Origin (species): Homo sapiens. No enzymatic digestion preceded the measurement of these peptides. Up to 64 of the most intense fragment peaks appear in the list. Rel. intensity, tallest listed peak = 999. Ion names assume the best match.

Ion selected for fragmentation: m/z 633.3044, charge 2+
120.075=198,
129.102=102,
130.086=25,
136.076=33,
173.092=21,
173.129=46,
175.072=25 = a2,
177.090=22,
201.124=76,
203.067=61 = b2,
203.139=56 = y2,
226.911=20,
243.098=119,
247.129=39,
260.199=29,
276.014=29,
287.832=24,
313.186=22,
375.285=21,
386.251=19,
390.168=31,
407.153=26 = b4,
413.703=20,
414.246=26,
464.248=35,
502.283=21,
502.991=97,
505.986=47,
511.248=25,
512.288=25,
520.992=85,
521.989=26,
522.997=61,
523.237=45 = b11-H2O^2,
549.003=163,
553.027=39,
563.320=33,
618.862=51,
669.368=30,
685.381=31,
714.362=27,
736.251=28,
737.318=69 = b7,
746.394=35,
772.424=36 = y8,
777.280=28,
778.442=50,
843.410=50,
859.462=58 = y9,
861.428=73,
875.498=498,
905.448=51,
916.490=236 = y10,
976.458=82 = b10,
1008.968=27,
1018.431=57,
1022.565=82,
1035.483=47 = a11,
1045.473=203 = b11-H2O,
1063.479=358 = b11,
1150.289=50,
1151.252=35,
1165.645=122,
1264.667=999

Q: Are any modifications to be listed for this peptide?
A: No, nothing to report.

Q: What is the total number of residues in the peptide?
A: Its length is 13 residues.

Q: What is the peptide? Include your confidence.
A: SDFGSSRPAASLA
Certainty: 0.99

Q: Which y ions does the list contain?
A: y2, y8, y9 and y10.